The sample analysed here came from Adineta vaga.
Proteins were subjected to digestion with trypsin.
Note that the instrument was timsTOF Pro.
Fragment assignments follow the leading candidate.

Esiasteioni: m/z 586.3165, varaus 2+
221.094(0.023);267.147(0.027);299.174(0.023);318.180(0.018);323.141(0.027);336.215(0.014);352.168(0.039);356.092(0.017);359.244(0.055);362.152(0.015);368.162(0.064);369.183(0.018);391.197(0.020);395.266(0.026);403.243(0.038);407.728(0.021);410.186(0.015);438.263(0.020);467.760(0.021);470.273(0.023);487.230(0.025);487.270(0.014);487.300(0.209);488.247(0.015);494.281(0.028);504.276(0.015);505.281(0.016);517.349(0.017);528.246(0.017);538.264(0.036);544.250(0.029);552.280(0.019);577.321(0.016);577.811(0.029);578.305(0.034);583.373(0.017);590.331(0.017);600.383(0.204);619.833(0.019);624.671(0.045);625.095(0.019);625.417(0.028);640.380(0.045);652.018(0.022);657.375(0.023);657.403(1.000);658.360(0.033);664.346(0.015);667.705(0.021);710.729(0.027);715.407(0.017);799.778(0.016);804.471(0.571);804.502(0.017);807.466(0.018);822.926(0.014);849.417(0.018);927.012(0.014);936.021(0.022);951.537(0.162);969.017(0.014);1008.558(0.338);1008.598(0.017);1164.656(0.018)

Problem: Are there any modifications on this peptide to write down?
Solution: Nope.

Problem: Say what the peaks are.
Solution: 359.244 is y3 +IAR, 487.300 is y4 +Q, 600.383 is y5 +L, 657.403 is y6 +G, 804.471 is y7 +F, 951.537 is y8 +F, 1008.558 is y9 +G, 221.094 is b2 +YG, 368.162 is b3 +F, 470.273 is y4-NH3, 640.380 is y6-NH3, 467.760 is y8-NH3++, 577.321 is precursor-H2O++, 577.811 is precursor-NH3++, 299.174 is internal-GLQ, 318.180 is internal-FGL, 352.168 is internal-GFF

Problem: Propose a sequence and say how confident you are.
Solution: YGFFGLQIAR, 99%

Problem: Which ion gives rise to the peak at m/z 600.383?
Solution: The peak at m/z 600.383 belongs to y5, i.e. the last 5 residues (LQIAR), charge 1+.

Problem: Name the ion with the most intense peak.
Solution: Ion: y6. m/z: 657.403. Corresponds to the last 6 residues (GLQIAR), charge 1+.

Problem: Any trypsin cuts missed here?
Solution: No.